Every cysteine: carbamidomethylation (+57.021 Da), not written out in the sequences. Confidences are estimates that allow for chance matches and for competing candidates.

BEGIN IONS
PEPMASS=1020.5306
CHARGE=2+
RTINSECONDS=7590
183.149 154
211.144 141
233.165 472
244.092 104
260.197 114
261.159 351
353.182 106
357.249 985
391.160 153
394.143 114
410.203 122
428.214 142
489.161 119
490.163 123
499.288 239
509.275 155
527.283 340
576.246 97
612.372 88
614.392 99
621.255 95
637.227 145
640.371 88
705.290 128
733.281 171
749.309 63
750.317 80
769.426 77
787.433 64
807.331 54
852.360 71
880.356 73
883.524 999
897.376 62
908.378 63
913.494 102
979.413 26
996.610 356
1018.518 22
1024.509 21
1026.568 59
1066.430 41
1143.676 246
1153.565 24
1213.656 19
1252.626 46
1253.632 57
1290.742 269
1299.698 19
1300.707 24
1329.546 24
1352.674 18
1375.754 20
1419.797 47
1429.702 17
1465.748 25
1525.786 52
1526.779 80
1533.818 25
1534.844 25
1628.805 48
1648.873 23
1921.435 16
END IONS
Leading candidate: IFMDNEFFLPTATGVPLK
Probability: 0.99
Could also be: -
PTMs: none | Error: +1.4 ppm | Bonds covered: 11 of 17 | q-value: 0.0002 | Observed mass: 2039.047 Da | Specificity: one end was not made by the enzyme | Order not fixed by the main ion series: I1-F2, P10-A12, T13-V15, L17-K18
Fragment ions:
260.197: y2 +LK
357.249: y3 +P
614.392: y6 +TGV
883.524: y9 +PTA
996.610: y10 +L
1143.676: y11 +F
1290.742: y12 +F
1419.797: y13 +E
1533.818: y14 +N
1648.873: y15 +D
261.159: b2 +IF
750.317: b6
897.376: b7 +F
733.281: b6-NH3
880.356: b7-NH3
233.165: a2
183.149: int LP-CO
211.144: int LP
244.092: int NE
391.160: int NEF
394.143: int FMD
428.214: int PTATG
490.163: int MDNE
527.283: int PTATGV

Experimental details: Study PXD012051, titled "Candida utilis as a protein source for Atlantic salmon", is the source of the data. Source organism: Salmo salar. Recorded for this sample: material: blood plasma. The peptides result from digestion with trypsin. Instrument = Q Exactive.